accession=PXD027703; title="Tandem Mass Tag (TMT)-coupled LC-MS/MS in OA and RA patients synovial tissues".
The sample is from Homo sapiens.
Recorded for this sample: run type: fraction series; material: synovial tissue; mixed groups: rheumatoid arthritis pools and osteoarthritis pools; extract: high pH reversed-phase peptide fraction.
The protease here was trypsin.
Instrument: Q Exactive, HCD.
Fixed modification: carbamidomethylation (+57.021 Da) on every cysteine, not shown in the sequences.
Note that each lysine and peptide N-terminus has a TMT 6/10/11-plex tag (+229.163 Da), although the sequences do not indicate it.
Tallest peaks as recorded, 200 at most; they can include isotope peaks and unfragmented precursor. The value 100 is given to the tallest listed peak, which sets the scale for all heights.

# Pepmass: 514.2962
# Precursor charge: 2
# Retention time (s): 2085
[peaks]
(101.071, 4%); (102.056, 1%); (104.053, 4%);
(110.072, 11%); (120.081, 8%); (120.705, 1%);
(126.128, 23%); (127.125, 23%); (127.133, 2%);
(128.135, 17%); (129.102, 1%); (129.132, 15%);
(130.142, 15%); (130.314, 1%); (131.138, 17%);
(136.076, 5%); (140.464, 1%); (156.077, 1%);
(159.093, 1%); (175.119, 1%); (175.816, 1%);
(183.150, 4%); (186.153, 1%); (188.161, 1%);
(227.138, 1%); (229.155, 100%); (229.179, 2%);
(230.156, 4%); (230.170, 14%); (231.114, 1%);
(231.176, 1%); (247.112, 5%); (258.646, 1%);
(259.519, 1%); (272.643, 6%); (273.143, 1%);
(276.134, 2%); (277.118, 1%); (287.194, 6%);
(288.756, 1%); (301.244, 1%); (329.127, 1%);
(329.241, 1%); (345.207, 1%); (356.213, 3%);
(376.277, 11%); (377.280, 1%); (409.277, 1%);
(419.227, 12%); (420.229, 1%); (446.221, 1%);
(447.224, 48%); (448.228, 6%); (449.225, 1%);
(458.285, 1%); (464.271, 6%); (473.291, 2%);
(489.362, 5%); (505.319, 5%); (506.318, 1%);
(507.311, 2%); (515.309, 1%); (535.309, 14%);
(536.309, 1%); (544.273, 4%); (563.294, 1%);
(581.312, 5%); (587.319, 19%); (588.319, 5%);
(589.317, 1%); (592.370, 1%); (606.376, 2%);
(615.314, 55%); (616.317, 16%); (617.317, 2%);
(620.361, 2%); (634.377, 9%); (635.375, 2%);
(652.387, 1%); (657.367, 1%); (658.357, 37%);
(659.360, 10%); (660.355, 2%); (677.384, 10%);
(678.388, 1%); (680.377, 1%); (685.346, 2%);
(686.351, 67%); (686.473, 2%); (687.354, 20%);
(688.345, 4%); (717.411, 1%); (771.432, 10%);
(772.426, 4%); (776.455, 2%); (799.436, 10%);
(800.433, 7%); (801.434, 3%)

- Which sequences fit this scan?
  1. GCPAALPL (probable, 95%)

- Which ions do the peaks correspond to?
  tag reporter 126.128, tag reporter 127.125, tag reporter 127.133, tag reporter 128.135, tag reporter 129.132, tag reporter 130.142, tag reporter 131.138, y2 229.155, intact tag 230.170, intact tag M+1 231.176, b1 287.194, CPA internal 329.127, a2 419.227, a2 M+1 420.229, b2 447.224, b2 M+1 448.228, b3 544.273, a4 587.319, a4 M+1 588.319, b4 615.314, b4 M+1 616.317, b4 M+2 617.317, a5 658.357, a5 M+1 659.360, b5 686.351, b5 M+1 687.354, b6 799.436, b6 M+1 800.433, b6 M+2 801.434